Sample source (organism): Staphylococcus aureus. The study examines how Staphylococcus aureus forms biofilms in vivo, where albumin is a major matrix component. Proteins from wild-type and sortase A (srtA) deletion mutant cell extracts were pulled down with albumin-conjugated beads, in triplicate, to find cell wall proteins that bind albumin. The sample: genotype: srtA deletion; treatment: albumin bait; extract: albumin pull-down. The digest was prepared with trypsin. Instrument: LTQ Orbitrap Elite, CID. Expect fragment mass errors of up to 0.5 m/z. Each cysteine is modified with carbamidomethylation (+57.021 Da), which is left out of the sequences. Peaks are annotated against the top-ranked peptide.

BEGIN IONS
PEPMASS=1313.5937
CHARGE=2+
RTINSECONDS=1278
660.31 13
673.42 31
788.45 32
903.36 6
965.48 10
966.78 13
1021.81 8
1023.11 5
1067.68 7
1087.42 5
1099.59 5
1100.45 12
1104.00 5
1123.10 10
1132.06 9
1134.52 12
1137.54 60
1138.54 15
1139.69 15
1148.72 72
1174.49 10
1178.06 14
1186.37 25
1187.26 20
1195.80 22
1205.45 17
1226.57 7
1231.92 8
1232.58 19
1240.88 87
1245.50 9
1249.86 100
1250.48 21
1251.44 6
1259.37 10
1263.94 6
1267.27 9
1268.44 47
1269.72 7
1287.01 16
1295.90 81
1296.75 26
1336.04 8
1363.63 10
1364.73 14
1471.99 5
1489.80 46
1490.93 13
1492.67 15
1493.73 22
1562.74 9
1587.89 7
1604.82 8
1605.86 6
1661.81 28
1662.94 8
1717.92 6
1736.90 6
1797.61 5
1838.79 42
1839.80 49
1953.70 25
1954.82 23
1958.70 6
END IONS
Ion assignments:
y6: 673.42
y7: 788.45
y8: 903.36
y10: 1134.52
y13: 1489.80
y14: 1604.82
y15: 1661.81
y20 2+: 1195.80
y21 2+: 1263.94
b7: 965.48
b9: 1137.54
b10: 1250.48
b11: 1363.63
b12: 1492.67
b15: 1838.79
b16: 1953.70
b19 2+: 1148.72
b21 2+: 1240.88
y11-H2O: 1245.50
y14-NH3: 1587.89
b10-H2O: 1232.58
b9 isotope: 1138.54
b10 isotope: 1251.44
y13 isotope: 1490.93
y14 isotope: 1605.86
y15 isotope: 1662.94
b15 isotope: 1839.80
b16 isotope: 1954.82
Ranking:
#1 VHKE(me)CCHGDLLECADDRADLAK (0.70)
#2 VHK(me)ECCHGDLLECADDRADLAK (0.15)
Too few site-determining ions to place the modification firmly.
From protein: Albumin (ALB, P02769)
Position in protein: 264-285
Organism: Bos taurus